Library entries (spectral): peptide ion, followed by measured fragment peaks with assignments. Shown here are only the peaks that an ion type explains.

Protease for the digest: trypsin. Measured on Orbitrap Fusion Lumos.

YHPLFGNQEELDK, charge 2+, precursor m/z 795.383
110.071|132 [imm(H)] 129.102|29 [y1-H2O] 130.086|18 [y1-NH3] 136.075|31 [imm(Y)] 147.113|43 [y1]
183.149|79 [int PL-CO] 211.144|69 [int PL] 262.139|64 [y2] 273.134|313 [a2] 301.129|999 [b2]
358.211|19 [int PLF] 375.226|29 [y3] 398.182|24 [b3] 504.268|28 [y4] 529.275|29 [int PLFGN]
633.308|36 [y5] 657.334|59 [int PLFGNQ] 761.366|24 [y6] 786.375|63 [precursor-H2O 2+] 875.409|21 [y7]
932.429|152 [y8] 1079.498|210 [y9] 1192.593|39 [y10] 1289.633|774 [y11] 1426.700|34 [y12]
Conf.: secure

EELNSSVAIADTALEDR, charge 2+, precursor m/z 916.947
175.119|279 [y1] 202.082|84 [int NS] 228.133|119 [int LN] 231.097|145 [a2] 241.081|105 [b2-H2O]
259.092|266 [b2] 290.145|141 [y2] 315.167|34 [int LNS] 354.166|76 [b3-H2O] 372.177|57 [b3]
419.190|37 [y3] 468.206|70 [b4-H2O] 486.219|28 [b4] 532.273|48 [y4] 555.245|63 [b5-H2O]
603.309|50 [y5] 704.356|470 [y6] 741.339|30 [b7-H2O] 819.380|208 [y7] 890.420|619 [y8]
1003.502|484 [y9] 1056.536|30 [y10-H2O] 1074.540|999 [y10] 1173.612|262 [y11] 1260.638|321 [y12]
1347.670|264 [y13] 1444.692|33 [y14-NH3] 1461.719|134 [y14]
Conf.: secure

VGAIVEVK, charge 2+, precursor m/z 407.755
129.102|455 [a2] 130.086|129 [y1-NH3] 147.113|278 [y1] 157.097|509 [b2] 157.133|427 [int AI-CO]
185.128|394 [int AI] 201.124|99 [int VE-CO] 228.133|130 [b3] 229.118|303 [int VE] 242.149|296 [int GAI]
246.181|491 [y2] 313.223|136 [a4] 341.219|166 [b4] 342.203|126 [int IVE] 357.217|236 [y3-H2O]
375.223|213 [y3] 413.239|95 [int AIVE] 474.293|389 [y4] 587.375|116 [y5] 658.413|190 [y6]
715.434|999 [y7]
Conf.: secure

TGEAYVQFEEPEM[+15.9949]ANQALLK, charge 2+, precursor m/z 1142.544
136.075|156 [imm(Y)] 147.113|141 [y1] 159.076|242 [b2] 201.087|248 [int EA] 228.134|130 [int VQ]
235.107|262 [int AY] 258.108|400 [int GEA] 260.196|168 [y2] 288.118|607 [b3] 341.144|156 [b4-H2O]
359.155|730 [b4] 374.137|175 [int PEM[+15.9949]] 406.161|369 [int FEE] 444.318|171 [y4] 445.175|123 [int PEM[+15.9949]A]
494.224|400 [a5] 504.211|404 [b5-H2O] 522.218|482 [b5] 572.380|146 [y5] 603.277|182 [b6-H2O]
621.288|231 [b6] 686.419|292 [y6] 687.275|216 [int PEM[+15.9949]ANQ] 757.453|183 [y7] 840.497|156 [y8-CH4SO]
1066.589|999 [y10-CH4SO] 1130.584|781 [y10] 1195.625|243 [y11-CH4SO] 1259.624|144 [y11] 1388.674|206 [y12]
1471.742|302 [y13-CH4SO] 1535.738|216 [y13]
Conf.: secure

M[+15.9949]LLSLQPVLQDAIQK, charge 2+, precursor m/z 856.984
147.112|97 [y1] 201.123|99 [int LS] 233.132|539 [a2] 242.148|145 [int LQ] 258.145|145 [y2-NH3]
261.127|635 [b2] 275.170|181 [y2] 310.212|240 [b3-CH4SO] 329.181|102 [int SLQ] 374.210|650 [b3]
438.272|143 [int LQPV] 443.232|186 [b4-H2O] 459.293|160 [y4] 461.244|117 [b4] 553.299|152 [int PVLQD]
574.319|112 [b5] 624.332|192 [int PVLQDA] 815.464|175 [y7] 1011.580|999 [b9] 1122.621|187 [b10-NH3]
Conf.: secure